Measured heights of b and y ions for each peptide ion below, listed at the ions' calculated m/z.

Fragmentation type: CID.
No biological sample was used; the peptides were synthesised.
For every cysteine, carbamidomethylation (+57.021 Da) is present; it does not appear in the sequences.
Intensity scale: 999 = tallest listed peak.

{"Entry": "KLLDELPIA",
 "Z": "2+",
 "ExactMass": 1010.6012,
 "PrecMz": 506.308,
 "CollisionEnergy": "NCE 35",
 "ms2": [[203.1390,16,"y(2)"],[242.1863,6,"b(2)"],[300.1736,319,"b(5) 2+"],[300.1918,319,"y(3)"],[355.2704,46,"b(3)"],[356.7156,8,"b(6) 2+"],[405.2420,999,"b(7) 2+"],[413.2758,94,"y(4)"],[461.7840,683,"b(8) 2+"],[470.2973,22,"b(4)"],[542.3184,8,"y(5)"],[599.3399,98,"b(5)"],[657.3454,45,"y(6)"],[712.4240,585,"b(6)"],[770.4294,16,"y(7)"],[809.4767,88,"b(7)"],[883.5135,1,"y(8)"],[922.5608,186,"b(8)"]]}

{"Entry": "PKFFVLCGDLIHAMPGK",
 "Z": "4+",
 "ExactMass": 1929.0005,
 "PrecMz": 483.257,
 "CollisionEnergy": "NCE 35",
 "ms2": [[147.1128,15,"y(1)"],[151.0972,1,"y(3) 2+"],[187.1153,23,"b(3) 2+"],[204.1343,10,"y(2)"],[214.1127,12,"y(6) 3+"],[226.1550,34,"b(2)"],[252.1360,9,"y(5) 2+"],[301.1870,101,"y(3)"],[310.1837,43,"b(5) 2+"],[320.6654,72,"y(6) 2+"],[366.7258,80,"b(6) 2+"],[373.2234,25,"b(3)"],[377.2074,36,"y(7) 2+"],[400.1951,238,"y(11) 3+"],[432.2275,126,"y(4)"],[433.7495,124,"y(8) 2+"],[437.8898,374,"y(12) 3+"],[446.7411,65,"b(7) 2+"],[475.2519,132,"b(8) 2+"],[476.5883,7,"b(12) 3+"],[491.2629,31,"y(9) 2+"],[500.2674,40,"b(13) 3+"],[503.2646,64,"y(5)"],[519.7737,527,"y(10) 2+"],[519.9354,527,"y(14) 3+"],[520.2918,527,"b(4)"],[532.7653,38,"b(9) 2+"],[568.9582,40,"y(15) 3+"],[576.2985,32,"b(15) 3+"],[589.3074,45,"b(10) 2+"],[595.3056,49,"b(16) 3+"],[599.7890,999,"y(11) 2+"],[611.6565,129,"y(16) 3+"],[619.3602,391,"b(5)"],[640.3235,444,"y(6)"],[656.3311,307,"y(12) 2+"],[714.3788,29,"b(12) 2+"],[732.4443,62,"b(6)"],[749.8974,16,"b(13) 2+"],[753.4076,25,"y(7)"],[779.3995,53,"y(14) 2+"],[815.4177,42,"b(14) 2+"],[866.4917,24,"y(8)"],[892.4548,5,"b(16) 2+"],[892.4750,5,"b(7)"],[981.5186,2,"y(9)"],[1038.5400,7,"y(10)"],[1064.5233,2,"b(9)"],[1177.6074,3,"b(10)"]]}

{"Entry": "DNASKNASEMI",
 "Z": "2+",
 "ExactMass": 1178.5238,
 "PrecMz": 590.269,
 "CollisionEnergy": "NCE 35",
 "ms2": [[230.0771,98,"b(2)"],[263.1424,288,"y(2)"],[301.1143,72,"b(3)"],[351.1643,4,"b(7) 2+"],[388.1463,68,"b(4)"],[392.1850,56,"y(3)"],[394.6803,12,"b(8) 2+"],[396.6996,8,"y(7) 2+"],[440.2157,16,"y(8) 2+"],[459.2016,344,"b(9) 2+"],[475.7342,141,"y(9) 2+"],[479.2170,136,"y(4)"],[516.2413,588,"b(5)"],[524.7219,871,"b(10) 2+"],[532.7557,114,"y(10) 2+"],[550.2542,53,"y(5)"],[630.2842,54,"b(6)"],[664.2971,70,"y(6)"],[701.3213,214,"b(7)"],[788.3533,146,"b(8)"],[792.3920,99,"y(7)"],[879.4241,225,"y(8)"],[917.3959,999,"b(9)"],[950.4612,151,"y(9)"],[1048.4364,262,"b(10)"],[1064.5040,1,"y(10)"]]}

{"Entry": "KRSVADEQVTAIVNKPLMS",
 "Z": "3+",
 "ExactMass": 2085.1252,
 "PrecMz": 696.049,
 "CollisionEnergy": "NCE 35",
 "ms2": [[236.1555,1,"b(4) 2+"],[237.0903,33,"y(2)"],[271.6741,10,"b(5) 2+"],[285.2033,8,"b(2)"],[288.1647,9,"y(5) 2+"],[329.1876,10,"b(6) 2+"],[345.1862,4,"y(6) 2+"],[350.1744,13,"y(3)"],[372.2354,13,"b(3)"],[393.7089,23,"b(7) 2+"],[394.7204,13,"y(7) 2+"],[447.2272,94,"y(4)"],[451.2624,24,"y(8) 2+"],[457.7382,46,"b(8) 2+"],[471.3038,26,"b(4)"],[486.7810,18,"y(9) 2+"],[507.2724,244,"b(9) 2+"],[537.3048,9,"y(10) 2+"],[542.3409,51,"b(5)"],[557.7962,182,"b(10) 2+"],[575.3221,136,"y(5)"],[586.8390,61,"y(11) 2+"],[593.3148,546,"b(11) 2+"],[649.8568,999,"b(12) 2+"],[650.8683,165,"y(12) 2+"],[657.3679,139,"b(6)"],[689.3651,178,"y(6)"],[699.3910,13,"b(13) 2+"],[715.3896,22,"y(13) 2+"],[756.4125,185,"b(14) 2+"],[786.4105,27,"b(7)"],[788.4335,415,"y(7)"],[808.4216,26,"y(15) 2+"],[820.4600,239,"b(15) 2+"],[901.4719,261,"y(17) 2+"],[901.5176,261,"y(8)"],[914.4690,50,"b(8)"],[925.5283,577,"b(17) 2+"],[972.5547,141,"y(9)"],[979.5224,156,"y(18) 2+"],[991.0486,96,"b(18) 2+"],[1013.5374,36,"b(9)"],[1073.6023,135,"y(10)"],[1114.5851,11,"b(10)"],[1172.6708,22,"y(11)"],[1185.6222,10,"b(11)"],[1298.7063,13,"b(12)"],[1300.7294,1,"y(12)"],[1429.7720,3,"y(13)"],[1511.8176,1,"b(14)"]]}

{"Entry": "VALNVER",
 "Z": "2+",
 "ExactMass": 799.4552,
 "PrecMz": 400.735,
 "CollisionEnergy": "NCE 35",
 "ms2": [[171.1128,368,"b(2)"],[175.1190,65,"y(1)"],[259.1401,1,"y(4) 2+"],[284.1969,99,"b(3)"],[304.1616,161,"y(2)"],[315.6821,225,"y(5) 2+"],[351.2007,26,"y(6) 2+"],[403.2299,5,"y(3)"],[497.3082,40,"b(5)"],[517.2729,382,"y(4)"],[626.3508,21,"b(6)"],[630.3569,999,"y(5)"],[701.3940,166,"y(6)"]]}

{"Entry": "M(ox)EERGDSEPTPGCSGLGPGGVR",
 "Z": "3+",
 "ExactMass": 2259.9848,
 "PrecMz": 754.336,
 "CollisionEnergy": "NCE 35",
 "ms2": [[243.1452,1,"y(5) 2+"],[274.1874,4,"y(2)"],[277.0853,1,"b(2)"],[310.1288,3,"b(5) 2+"],[328.1979,1,"y(7) 2+"],[331.2088,7,"y(3)"],[356.7086,3,"y(8) 2+"],[388.2303,4,"y(4)"],[400.2247,3,"y(9) 2+"],[406.1279,3,"b(3)"],[411.1584,2,"b(7) 2+"],[475.6796,29,"b(8) 2+"],[480.2400,8,"y(10) 2+"],[485.2831,82,"y(5)"],[508.7507,3,"y(11) 2+"],[524.2060,39,"b(9) 2+"],[542.3045,188,"y(6)"],[557.2771,999,"y(12) 2+"],[562.2290,13,"b(4)"],[574.7299,155,"b(10) 2+"],[607.8010,10,"y(13) 2+"],[619.2504,4,"b(5)"],[623.2562,10,"b(11) 2+"],[651.7670,19,"b(12) 2+"],[655.3886,30,"y(7)"],[656.3273,352,"y(14) 2+"],[712.4100,71,"y(8)"],[720.8486,23,"y(15) 2+"],[731.7823,70,"b(13) 2+"],[734.2774,30,"b(6)"],[764.3646,1,"y(16) 2+"],[775.2983,32,"b(14) 2+"],[799.4421,96,"y(9)"],[803.8090,37,"b(15) 2+"],[821.3094,17,"b(7)"],[850.3889,6,"y(18) 2+"],[860.3511,187,"b(16) 2+"],[888.8618,104,"b(17) 2+"],[928.4394,8,"y(19) 2+"],[937.3882,4,"b(18) 2+"],[950.3520,315,"b(8)"],[959.4727,23,"y(10)"],[965.8989,24,"b(19) 2+"],[994.4097,11,"b(20) 2+"],[1016.4942,55,"y(11)"],[1043.9438,43,"b(21) 2+"],[1047.4048,3,"b(9)"],[1057.4821,2,"y(21) 2+"],[1113.5470,221,"y(12)"],[1148.4524,365,"b(10)"],[1214.5946,8,"y(13)"],[1245.5052,2,"b(11)"],[1302.5266,5,"b(12)"],[1311.6473,10,"y(14)"],[1440.6899,1,"y(15)"],[1462.5574,1,"b(13)"],[1549.5894,1,"b(14)"],[1719.6948,1,"b(16)"],[1776.7163,1,"b(17)"]]}

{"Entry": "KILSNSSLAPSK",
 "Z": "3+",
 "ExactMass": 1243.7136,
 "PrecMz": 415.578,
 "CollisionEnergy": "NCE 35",
 "ms2": [[147.1128,46,"y(1)"],[166.1024,20,"y(3) 2+"],[178.1388,2,"b(3) 2+"],[201.6210,170,"y(4) 2+"],[234.1448,16,"y(2)"],[242.1863,47,"b(2)"],[258.1630,184,"y(5) 2+"],[301.6790,124,"y(6) 2+"],[322.1923,219,"b(6) 2+"],[331.1976,535,"y(3)"],[345.1951,136,"y(7) 2+"],[355.2704,110,"b(3)"],[365.7083,355,"b(7) 2+"],[402.2165,999,"y(8) 2+"],[402.2347,999,"y(4)"],[422.2504,210,"b(8) 2+"],[442.3024,37,"b(4)"],[445.7325,31,"y(9) 2+"],[457.7689,352,"b(9) 2+"],[502.2746,31,"y(10) 2+"],[506.2953,21,"b(10) 2+"],[515.3188,895,"y(5)"],[549.8113,84,"b(11) 2+"],[556.3453,134,"b(5)"],[558.8166,74,"y(11) 2+"],[602.3508,303,"y(6)"],[643.3774,186,"b(6)"],[689.3828,27,"y(7)"],[730.4094,177,"b(7)"],[843.4935,19,"b(8)"],[914.5306,1,"b(9)"]]}

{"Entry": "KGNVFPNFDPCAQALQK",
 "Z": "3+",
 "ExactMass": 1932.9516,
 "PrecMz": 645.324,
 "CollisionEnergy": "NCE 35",
 "ms2": [[186.1237,1,"b(2)"],[200.1212,1,"b(4) 2+"],[230.1499,3,"y(4) 2+"],[273.6554,1,"b(5) 2+"],[275.1714,14,"y(2)"],[294.1792,2,"y(5) 2+"],[300.1666,3,"b(3)"],[322.1818,5,"b(6) 2+"],[379.2032,5,"b(7) 2+"],[388.2554,22,"y(3)"],[399.2350,75,"b(4)"],[452.7374,34,"b(8) 2+"],[458.2395,999,"y(8) 2+"],[459.2926,136,"y(4)"],[510.2509,122,"b(9) 2+"],[515.7529,108,"y(9) 2+"],[546.3035,157,"b(5)"],[558.7773,49,"b(10) 2+"],[587.3511,56,"y(5)"],[589.2872,39,"y(10) 2+"],[638.7926,28,"b(11) 2+"],[643.3562,1,"b(6)"],[658.3882,65,"y(6)"],[674.3112,42,"b(12) 2+"],[694.8350,77,"y(12) 2+"],[738.3405,69,"b(13) 2+"],[757.3992,62,"b(7)"],[768.3692,60,"y(13) 2+"],[773.8590,55,"b(14) 2+"],[818.4189,49,"y(7)"],[830.4011,83,"b(15) 2+"],[874.9249,16,"y(15) 2+"],[903.4356,11,"y(16) 2+"],[904.4676,39,"b(8)"],[915.4717,317,"y(8)"],[1019.4945,352,"b(9)"],[1030.4987,17,"y(9)"],[1116.5472,4,"b(10)"],[1177.5670,1,"y(10)"],[1291.6100,1,"y(11)"],[1347.6150,3,"b(12)"],[1475.6736,1,"b(13)"]]}

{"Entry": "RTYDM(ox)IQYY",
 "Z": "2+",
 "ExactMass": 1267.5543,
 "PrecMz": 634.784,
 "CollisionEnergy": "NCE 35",
 "ms2": [[182.0812,27,"y(1)"],[258.1561,4,"b(2)"],[342.1445,3,"b(5) 2+"],[345.1445,410,"y(2)"],[398.6866,16,"b(6) 2+"],[421.2194,13,"b(3)"],[462.7158,73,"b(7) 2+"],[473.2031,59,"y(3)"],[536.2463,31,"b(4)"],[544.2475,999,"b(8) 2+"],[586.2871,16,"y(4)"],[683.2817,35,"b(5)"],[733.3225,8,"y(5)"],[796.3658,139,"b(6)"],[848.3495,8,"y(6)"],[924.4244,674,"b(7)"],[1011.4128,4,"y(7)"],[1087.4877,204,"b(8)"]]}